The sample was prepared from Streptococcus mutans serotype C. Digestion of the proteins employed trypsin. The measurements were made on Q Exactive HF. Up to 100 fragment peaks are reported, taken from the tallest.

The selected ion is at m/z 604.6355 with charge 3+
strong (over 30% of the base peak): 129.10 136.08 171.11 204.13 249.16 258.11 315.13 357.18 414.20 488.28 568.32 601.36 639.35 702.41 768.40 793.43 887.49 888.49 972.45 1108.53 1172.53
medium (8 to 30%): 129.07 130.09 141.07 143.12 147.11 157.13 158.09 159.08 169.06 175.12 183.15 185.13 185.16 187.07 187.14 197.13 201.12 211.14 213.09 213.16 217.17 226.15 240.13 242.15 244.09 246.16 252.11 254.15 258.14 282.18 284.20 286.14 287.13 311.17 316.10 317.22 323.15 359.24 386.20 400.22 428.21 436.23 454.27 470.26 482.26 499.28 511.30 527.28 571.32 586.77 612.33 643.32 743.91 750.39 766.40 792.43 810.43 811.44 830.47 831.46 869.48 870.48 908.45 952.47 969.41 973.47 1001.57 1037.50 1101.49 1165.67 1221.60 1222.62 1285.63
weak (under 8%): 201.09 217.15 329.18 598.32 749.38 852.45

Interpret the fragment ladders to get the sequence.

The precursor ion (m/z 604.6355, charge 3+) has a neutral mass of 1810.885 Da.

Starting from water plus a proton (19.018), the y series reads from the C-terminus:
y1 147.11: +128.09 = K
y2 204.13: +57.02 = G
y3 317.22: +113.09 = L/I
y4 454.27: +137.05 = H
y5 511.30: +57.03 = G
y6 568.32: +57.02 = G
y7 639.35: +71.03 = A
y8 768.40: +129.05 = E
y10 972.45: +204.05 = a gap that may be G + M(+15.99) (this step gives no order)
y11 1101.49: +129.04 = E
y12 1172.53: +71.04 = A
y13 1285.63: +113.10 = L/I
End of the y ladder to MH+: 526.26 = an open gap

The b series goes from the N-terminus, and its starting value is a proton (1.007):
b2 171.11: +170.10 = a gap that may be A + V, or G + L/I (this step gives no order)
b3 242.15: +71.04 = A
b4 357.18: +115.03 = D
b5 428.21: +71.03 = A
b6 527.28: +99.07 = V

Combined: [170.10]ADAVLAE[204.05]EAGGHLGK. These steps give only the mass of each gap. L is written for L/I.

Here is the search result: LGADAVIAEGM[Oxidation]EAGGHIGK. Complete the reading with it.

LG accounts for the 170.10 gap (calc. 170.106).
GM[Oxidation] accounts for the 204.05 gap (calc. 204.057).
Calculated mass 1810.888 Da; observed 1810.885 Da.

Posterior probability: 0.99
Peaks accounted for:
129.10 → y1-18
130.09 → y1-17
143.12 → a2
147.11 → y1
171.11 → b2
204.13 → y2
242.15 → b3
244.09 → int GAD
252.11 → int GGH
258.11 → int ADA
284.20 → int AVI
286.14 → int DAV
315.13 → int GADA
317.22 → y3
323.15 → int AGGH
329.18 → a4
357.18 → b4
400.22 → a5
428.21 → b5
454.27 → y4
499.28 → a6
511.30 → y5
527.28 → b6
568.32 → y6
586.77 → y12(2+)
639.35 → y7
643.32 → y13(2+)
750.39 → y8-18
768.40 → y8
908.45 → y10-64
972.45 → y10
1037.50 → y11-64
1101.49 → y11
1108.53 → y12-64
1172.53 → y12
1285.63 → y13